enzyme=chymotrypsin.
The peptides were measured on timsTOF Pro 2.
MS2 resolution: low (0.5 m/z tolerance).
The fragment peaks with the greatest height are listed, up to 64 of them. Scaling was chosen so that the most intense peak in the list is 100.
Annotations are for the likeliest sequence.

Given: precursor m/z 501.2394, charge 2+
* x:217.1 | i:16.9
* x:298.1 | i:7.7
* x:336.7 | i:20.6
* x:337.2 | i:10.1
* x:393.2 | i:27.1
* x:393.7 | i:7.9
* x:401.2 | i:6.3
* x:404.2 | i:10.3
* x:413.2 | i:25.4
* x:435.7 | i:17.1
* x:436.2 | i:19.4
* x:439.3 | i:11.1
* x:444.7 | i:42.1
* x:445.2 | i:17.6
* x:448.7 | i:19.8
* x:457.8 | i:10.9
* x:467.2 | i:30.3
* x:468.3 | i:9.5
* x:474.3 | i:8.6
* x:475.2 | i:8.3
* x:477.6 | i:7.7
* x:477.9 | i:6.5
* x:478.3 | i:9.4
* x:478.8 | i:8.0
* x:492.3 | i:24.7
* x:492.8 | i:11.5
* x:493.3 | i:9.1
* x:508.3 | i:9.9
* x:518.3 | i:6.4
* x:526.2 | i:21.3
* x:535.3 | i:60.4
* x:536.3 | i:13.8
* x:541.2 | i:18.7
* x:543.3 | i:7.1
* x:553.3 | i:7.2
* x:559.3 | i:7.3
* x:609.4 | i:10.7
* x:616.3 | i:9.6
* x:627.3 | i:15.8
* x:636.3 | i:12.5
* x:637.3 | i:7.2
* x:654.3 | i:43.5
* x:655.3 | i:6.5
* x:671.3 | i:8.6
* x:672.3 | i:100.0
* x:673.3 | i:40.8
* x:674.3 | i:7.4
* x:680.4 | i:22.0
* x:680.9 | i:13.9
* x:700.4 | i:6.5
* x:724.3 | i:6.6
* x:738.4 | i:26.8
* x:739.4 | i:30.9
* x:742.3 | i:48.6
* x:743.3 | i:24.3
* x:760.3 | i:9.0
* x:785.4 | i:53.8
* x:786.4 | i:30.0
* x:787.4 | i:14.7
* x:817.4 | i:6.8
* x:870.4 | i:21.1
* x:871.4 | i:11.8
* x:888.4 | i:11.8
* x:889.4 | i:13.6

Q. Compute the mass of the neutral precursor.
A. M = (m/z − 1.00728) × 2 = 1000.464 Da.

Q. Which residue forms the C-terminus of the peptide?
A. Leucine or isoleucine [L/I].

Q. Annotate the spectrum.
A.
* 535.3 = y4
* 672.3 = y5
* 336.7 = y5^2+
* 785.4 = y6
* 393.2 = y6^2+
* 457.8 = y7^2+
* 217.1 = b2
* 467.2 = b4
* 627.3 = b5
* 742.3 = b6
* 870.4 = b7
* 518.3 = y4-NH3
* 724.3 = b6-H2O
* 439.3 = a4
* 492.3 = precursor-H2O^2+
* 468.3 = b4 iso1
* 536.3 = y4 iso1
* 673.3 = y5 iso1
* 743.3 = b6 iso1
* 786.4 = y6 iso1
* 871.4 = b7 iso1

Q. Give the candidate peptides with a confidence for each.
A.
1. SELHC(cam)DKL (confidence 0.99)

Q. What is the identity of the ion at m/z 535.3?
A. The peak at m/z 535.3 comes from y4, that is, the last 4 residues (CDKL), charge 1+.

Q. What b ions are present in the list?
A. b2, b4, b5, b6 and b7.